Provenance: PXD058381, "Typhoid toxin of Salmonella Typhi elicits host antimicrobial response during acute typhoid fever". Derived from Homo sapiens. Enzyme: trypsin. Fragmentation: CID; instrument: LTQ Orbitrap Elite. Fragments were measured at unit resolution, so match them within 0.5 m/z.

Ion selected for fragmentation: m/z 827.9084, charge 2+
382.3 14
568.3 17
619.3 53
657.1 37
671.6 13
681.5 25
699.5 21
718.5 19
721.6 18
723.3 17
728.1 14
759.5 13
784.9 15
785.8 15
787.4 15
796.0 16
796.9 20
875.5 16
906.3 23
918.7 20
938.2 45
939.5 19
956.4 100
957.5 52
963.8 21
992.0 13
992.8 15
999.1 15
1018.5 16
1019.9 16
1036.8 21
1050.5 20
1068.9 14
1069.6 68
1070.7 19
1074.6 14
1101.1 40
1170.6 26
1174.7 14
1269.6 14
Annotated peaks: y5 at 619.3, y6 at 718.5, y8 at 956.4, y9 at 1069.6, y11^2+ at 657.1, y12^2+ at 721.6, b6 at 699.5, b9 at 1036.8, y8-NH3 at 939.5, b4-H2O at 382.3, b5-H2O at 568.3, b6-H2O at 681.5, b9-H2O at 1018.5, y8 isotope at 957.5, y9 isotope at 1070.7
Peptide call: [Formyl]-GKEGWIHTVC[Carbamidomethyl]INGR
Match confidence: 50%
Other possibilities: GK[Formyl]EGWIHTVC[Carbamidomethyl]INGR, probability 35%; other, probability 15%
Measured neutral mass: 1653.802 Da